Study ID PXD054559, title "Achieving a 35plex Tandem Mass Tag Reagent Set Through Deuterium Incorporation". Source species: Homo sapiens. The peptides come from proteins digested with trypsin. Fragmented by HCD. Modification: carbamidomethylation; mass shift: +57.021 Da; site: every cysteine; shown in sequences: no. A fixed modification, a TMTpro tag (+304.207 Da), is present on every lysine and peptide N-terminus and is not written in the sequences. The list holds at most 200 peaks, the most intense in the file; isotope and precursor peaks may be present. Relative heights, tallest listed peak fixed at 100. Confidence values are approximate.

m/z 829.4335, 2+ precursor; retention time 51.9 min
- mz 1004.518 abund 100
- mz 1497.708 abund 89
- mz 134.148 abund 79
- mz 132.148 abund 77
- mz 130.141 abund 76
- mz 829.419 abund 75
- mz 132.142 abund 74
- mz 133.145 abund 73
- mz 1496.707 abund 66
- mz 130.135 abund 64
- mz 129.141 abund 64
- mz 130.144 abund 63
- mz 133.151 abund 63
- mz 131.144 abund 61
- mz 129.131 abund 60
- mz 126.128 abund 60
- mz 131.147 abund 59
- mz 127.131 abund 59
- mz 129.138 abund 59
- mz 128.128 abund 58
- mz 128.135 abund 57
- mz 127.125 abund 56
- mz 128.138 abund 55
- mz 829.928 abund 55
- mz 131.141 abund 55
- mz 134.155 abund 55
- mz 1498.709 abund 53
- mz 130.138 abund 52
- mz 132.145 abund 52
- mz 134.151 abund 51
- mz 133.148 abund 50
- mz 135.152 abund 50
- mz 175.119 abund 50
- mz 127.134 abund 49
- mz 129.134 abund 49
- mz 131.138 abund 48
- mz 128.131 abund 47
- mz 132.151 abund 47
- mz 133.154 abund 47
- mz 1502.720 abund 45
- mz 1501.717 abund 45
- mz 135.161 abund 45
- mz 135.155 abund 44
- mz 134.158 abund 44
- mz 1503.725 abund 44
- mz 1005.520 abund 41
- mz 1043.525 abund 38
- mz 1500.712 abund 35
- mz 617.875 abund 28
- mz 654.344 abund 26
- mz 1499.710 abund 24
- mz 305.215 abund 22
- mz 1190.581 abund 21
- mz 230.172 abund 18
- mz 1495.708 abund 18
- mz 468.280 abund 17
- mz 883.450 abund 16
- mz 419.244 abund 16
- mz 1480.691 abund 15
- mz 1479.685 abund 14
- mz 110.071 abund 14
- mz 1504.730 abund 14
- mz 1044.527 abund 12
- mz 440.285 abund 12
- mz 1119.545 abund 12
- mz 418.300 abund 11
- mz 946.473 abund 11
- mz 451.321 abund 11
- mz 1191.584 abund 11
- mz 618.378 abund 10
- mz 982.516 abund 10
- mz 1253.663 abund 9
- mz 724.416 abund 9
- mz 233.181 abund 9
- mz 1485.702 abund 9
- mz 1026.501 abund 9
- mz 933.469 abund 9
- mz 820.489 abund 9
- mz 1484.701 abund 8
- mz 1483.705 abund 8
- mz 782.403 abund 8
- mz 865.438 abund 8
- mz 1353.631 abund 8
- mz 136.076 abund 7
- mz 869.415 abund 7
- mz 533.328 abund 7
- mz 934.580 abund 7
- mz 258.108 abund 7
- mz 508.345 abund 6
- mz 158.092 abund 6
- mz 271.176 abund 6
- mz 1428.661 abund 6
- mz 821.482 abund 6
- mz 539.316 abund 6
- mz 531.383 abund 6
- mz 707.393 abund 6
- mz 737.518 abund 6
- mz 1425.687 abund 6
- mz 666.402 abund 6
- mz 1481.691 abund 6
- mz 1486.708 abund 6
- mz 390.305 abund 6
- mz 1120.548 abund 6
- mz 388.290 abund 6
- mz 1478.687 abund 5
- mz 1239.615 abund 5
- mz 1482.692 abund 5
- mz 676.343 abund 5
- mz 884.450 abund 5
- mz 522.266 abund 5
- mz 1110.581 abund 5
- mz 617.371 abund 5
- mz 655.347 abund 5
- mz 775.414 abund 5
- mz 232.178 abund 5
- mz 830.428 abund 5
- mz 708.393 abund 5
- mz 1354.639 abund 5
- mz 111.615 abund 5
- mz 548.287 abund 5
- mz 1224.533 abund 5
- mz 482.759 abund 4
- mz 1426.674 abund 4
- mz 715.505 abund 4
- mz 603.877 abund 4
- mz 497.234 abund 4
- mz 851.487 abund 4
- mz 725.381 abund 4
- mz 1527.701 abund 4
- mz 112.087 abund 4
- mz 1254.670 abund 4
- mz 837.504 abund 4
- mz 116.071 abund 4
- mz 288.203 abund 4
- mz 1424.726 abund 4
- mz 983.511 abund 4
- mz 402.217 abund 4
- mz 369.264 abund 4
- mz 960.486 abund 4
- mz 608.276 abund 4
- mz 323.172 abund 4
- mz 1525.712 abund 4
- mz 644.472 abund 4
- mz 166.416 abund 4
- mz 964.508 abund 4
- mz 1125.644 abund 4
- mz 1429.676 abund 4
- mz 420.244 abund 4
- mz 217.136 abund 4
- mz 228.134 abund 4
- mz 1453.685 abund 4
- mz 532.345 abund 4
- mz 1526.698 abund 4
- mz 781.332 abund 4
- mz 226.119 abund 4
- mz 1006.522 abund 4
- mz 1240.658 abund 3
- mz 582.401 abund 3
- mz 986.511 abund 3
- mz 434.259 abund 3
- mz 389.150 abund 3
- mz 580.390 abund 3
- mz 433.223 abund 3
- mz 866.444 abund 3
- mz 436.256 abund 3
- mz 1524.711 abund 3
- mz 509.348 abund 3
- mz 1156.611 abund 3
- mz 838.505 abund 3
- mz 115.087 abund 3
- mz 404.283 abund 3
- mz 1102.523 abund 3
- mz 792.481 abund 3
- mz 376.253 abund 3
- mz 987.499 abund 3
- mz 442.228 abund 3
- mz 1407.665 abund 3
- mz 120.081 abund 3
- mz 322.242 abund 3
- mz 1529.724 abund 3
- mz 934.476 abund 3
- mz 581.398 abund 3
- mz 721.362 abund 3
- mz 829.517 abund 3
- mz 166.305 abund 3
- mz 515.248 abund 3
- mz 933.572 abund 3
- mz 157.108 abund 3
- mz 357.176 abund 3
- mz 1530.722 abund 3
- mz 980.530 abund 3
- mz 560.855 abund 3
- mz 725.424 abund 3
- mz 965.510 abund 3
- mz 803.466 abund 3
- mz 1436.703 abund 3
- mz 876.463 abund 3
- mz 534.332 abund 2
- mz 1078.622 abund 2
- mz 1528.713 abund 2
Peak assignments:
m/z 175.119: y1 +R
m/z 288.203: y2 +L
m/z 419.244: y3 +M
m/z 548.287: y4 +E
m/z 676.343: y5 +Q
m/z 775.414: y6 +V
m/z 876.463: y7 +T
m/z 1004.518: y9 +AG
m/z 1119.545: y10 +D
m/z 1190.581: y11 +A
m/z 468.280: b1 +Y
m/z 539.316: b2 +A
m/z 654.344: b3 +D
m/z 725.381: b4 +A
m/z 782.403: b5 +G
m/z 883.450: b6 +T
m/z 982.516: b7 +V
m/z 1110.581: b8 +Q
m/z 1239.615: b9 +E
m/z 157.108: y1-H2O
m/z 158.092: y1-NH3
m/z 271.176: y2-NH3
m/z 402.217: y3-NH3
m/z 986.511: y9-H2O
m/z 987.499: y9-NH3
m/z 1102.523: y10-NH3
m/z 865.438: b6-H2O
m/z 964.508: b7-H2O
m/z 1353.631: b10-NH3
m/z 440.285: a1
m/z 258.108: int(ADA)
m/z 357.176: int(VQE)
m/z 389.150: int(QEM)
m/z 112.087: immonium R-NH3
m/z 136.076: immonium Y
m/z 305.215: intact tag
m/z 126.128: reporter
m/z 127.125: reporter
m/z 127.131: reporter
m/z 127.134: reporter
m/z 128.128: reporter
m/z 128.131: reporter
m/z 128.135: reporter
m/z 128.138: reporter
m/z 129.131: reporter
m/z 129.134: reporter
m/z 129.138: reporter
m/z 129.141: reporter
m/z 130.135: reporter
m/z 130.138: reporter
m/z 130.141: reporter
m/z 130.144: reporter
m/z 131.138: reporter
m/z 131.141: reporter
m/z 131.144: reporter
m/z 131.147: reporter
m/z 132.142: reporter
m/z 132.145: reporter
m/z 132.148: reporter
m/z 132.151: reporter
m/z 133.145: reporter
m/z 133.148: reporter
m/z 133.151: reporter
m/z 133.154: reporter
m/z 134.148: reporter
m/z 134.151: reporter
m/z 134.155: reporter
m/z 134.158: reporter
m/z 135.152: reporter
m/z 135.155: reporter
m/z 135.161: reporter
m/z 420.244: y3 13C
m/z 655.347: b3 13C
m/z 866.444: b6-H2O 13C
m/z 884.450: b6 13C
m/z 965.510: b7-H2O 13C
m/z 983.511: b7 13C
m/z 1005.520: y9 13C
m/z 1006.522: y9 13C2
m/z 1120.548: y10 13C
m/z 1191.584: y11 13C
m/z 1354.639: b10-NH3 13C
Ranking:
- YADAGTVQEMLR | firm
Modifications: only the fixed ones
Formula: C65[13C]7H117N17[15N]2O23S
Monoisotopic mass: 1656.8466 Da
Mass error: +3.5 ppm
Intensity explained: 68%
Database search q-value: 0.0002
Stretches of unproven order: none